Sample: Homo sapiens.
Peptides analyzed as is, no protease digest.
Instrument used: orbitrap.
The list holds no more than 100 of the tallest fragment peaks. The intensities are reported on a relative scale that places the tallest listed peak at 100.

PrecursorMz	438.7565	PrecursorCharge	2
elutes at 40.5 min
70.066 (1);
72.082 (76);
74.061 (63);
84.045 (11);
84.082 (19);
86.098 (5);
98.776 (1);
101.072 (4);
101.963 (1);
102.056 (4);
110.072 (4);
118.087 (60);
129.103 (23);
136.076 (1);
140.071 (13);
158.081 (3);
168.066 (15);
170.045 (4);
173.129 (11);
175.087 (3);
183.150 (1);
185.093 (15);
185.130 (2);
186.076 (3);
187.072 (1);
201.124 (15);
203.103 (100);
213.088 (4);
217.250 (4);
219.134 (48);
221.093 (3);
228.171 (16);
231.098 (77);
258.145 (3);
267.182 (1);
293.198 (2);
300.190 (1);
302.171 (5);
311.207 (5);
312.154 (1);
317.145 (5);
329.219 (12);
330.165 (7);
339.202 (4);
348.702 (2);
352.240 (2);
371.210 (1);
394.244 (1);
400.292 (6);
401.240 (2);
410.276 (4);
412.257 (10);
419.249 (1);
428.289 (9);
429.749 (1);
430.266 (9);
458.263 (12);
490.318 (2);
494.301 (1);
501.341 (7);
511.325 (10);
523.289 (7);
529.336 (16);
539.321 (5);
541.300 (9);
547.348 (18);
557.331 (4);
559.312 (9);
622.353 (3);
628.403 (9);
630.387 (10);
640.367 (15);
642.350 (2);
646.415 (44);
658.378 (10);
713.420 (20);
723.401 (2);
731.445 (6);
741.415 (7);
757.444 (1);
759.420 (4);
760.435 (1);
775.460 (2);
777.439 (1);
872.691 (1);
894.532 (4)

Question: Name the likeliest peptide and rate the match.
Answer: TEVKTVTV
Confidence in the match: very strong, 99%
Lower-ranked matches: none in contention

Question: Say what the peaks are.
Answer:
* 72.082 = immonium V
* 74.061 = a1
* 84.045 = immonium E-18
* 84.082 = immonium K-17
* 102.056 = immonium E
* 118.087 = y1
* 201.124 = y2-18
* 203.103 = a2
* 213.088 = b2-18
* 219.134 = y2
* 228.171 = internal VK
* 231.098 = b2
* 300.190 = y3-18
* 302.171 = a3
* 311.207 = internal VKT-18
* 312.154 = b3-18
* 329.219 = internal VKT
* 330.165 = b3
* 371.210 = b7-18^2+
* 401.240 = y4-18
* 419.249 = y4
* 428.289 = internal VKTV
* 429.749 = prec-18^2+
* 430.266 = a4
* 458.263 = b4
* 529.336 = y5-18
* 541.300 = b5-18
* 547.348 = y5
* 559.312 = b5
* 628.403 = y6-18
* 630.387 = a6
* 640.367 = b6-18
* 646.415 = y6
* 658.378 = b6
* 741.415 = b7-18
* 757.444 = y7-18
* 759.420 = b7
* 775.460 = y7

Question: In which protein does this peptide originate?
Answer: Aldehyde dehydrogenase 1A1 (ALDH1A1, P00352), residues 487 to 494 (not unique: other genes encoding it, 1).

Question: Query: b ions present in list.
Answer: b2, b3, b4, b5, b6 and b7.

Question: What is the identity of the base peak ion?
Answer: The peak at m/z 203.103 is assigned to a2, which represents the first 2 residues (TE), charge 1+, minus CO.